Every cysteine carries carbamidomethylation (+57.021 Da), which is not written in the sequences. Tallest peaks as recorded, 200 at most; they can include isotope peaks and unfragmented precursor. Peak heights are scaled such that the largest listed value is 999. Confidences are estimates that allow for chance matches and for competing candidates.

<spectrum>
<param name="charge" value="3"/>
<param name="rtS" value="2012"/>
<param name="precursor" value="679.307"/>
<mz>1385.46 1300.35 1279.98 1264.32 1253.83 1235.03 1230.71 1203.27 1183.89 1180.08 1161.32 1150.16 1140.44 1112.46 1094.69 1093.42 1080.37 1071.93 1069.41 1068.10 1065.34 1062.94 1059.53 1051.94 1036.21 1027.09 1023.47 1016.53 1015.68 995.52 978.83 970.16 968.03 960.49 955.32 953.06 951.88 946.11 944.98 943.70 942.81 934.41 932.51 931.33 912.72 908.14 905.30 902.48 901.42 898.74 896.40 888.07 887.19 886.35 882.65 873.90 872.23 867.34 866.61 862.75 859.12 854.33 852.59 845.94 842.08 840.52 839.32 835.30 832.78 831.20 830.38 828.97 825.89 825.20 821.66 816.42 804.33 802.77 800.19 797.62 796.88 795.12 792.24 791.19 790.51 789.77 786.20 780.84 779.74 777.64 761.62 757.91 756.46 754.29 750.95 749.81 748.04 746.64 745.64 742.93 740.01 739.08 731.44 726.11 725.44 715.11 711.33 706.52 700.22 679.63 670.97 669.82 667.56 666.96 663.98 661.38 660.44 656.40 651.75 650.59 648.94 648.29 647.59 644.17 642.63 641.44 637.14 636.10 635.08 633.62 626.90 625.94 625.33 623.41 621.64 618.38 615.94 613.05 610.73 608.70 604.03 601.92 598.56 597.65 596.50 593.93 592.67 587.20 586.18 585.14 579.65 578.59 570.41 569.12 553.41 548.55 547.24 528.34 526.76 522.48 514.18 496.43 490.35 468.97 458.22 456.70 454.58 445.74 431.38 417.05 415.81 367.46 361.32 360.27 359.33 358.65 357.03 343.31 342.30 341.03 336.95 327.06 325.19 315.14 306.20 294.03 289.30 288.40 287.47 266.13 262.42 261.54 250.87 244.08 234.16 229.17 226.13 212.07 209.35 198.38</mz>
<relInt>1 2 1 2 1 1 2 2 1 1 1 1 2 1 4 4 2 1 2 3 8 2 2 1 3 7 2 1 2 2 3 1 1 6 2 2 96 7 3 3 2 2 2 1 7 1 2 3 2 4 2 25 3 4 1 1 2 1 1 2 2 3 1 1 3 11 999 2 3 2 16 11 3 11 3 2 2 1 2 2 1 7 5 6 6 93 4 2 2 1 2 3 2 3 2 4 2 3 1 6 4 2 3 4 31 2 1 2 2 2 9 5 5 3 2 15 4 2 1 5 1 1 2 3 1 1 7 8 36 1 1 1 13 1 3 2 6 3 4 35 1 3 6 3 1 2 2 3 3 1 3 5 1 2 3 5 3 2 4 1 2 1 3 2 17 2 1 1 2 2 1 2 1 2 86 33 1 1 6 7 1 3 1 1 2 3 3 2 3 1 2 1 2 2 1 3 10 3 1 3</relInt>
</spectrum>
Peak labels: 359.33 [y3 +PQD], 725.44 [b12++], 789.77 [b13++ +E], 839.32 [b14++ +V], 888.07 [b15++ +P], 951.88 [b16++ +Q], 635.08 [b16+++], 360.27 [y3 iso1]
Interpretation: AGSYHFEWDKEVEVPQD
Confidence: high, 90%
Molecular formula: C92H126N22O31 | Calculated mass: 2034.8959 Da | Backbone bonds with an ion: 5 of 16 | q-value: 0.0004 | From protein: 6-phosphogluconate dehydrogenase, decarboxylating (C8U37_10721, A0A2T5ILF1) | Protein's organism: Trichococcus patagoniensis | Neutral mass: 2034.899 Da

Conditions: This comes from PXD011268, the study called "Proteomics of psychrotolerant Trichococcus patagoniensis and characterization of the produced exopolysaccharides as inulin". This one is from Trichococcus patagoniensis. Sample conditions: strain: DSM 18806T; material: cells; treatment: growth at 30 °C; extract: French press lysate, in-gel tryptic digest; fraction: gel slice b. The enzyme used for digestion was trypsin. Instrument: LTQ Orbitrap; fragmentation: CID. Fragment m/z values are accurate only to about 0.5.